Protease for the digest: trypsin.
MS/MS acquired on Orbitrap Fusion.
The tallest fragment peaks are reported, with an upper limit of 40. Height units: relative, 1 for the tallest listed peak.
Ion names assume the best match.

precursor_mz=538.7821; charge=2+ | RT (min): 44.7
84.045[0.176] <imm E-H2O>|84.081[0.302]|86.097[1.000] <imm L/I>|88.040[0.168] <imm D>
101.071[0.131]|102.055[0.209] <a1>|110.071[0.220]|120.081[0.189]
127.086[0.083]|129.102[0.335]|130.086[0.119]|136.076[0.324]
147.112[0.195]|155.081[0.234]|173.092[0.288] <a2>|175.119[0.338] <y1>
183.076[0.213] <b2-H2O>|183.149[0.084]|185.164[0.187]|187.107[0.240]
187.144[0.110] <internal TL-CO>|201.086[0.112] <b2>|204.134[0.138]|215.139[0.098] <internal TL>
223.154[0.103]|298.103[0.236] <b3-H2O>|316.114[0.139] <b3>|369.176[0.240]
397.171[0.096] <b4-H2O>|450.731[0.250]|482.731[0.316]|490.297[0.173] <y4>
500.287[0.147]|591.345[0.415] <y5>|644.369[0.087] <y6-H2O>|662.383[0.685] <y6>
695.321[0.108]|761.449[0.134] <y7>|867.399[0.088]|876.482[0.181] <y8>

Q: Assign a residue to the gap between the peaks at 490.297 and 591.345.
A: Gap: 101.048 | Match: threonine (T) | Residue mass: 101.048

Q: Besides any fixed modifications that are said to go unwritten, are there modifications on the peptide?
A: No modifications to list.

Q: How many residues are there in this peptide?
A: A total of 10 residues.

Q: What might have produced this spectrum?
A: EADVATTTLR [99%]

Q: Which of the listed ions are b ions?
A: b2 and b3.

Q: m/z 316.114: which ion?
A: At m/z 316.114 the ion is b3, which denotes the first 3 residues (EAD), charge 1+.

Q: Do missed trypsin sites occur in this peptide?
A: No missed cleavages.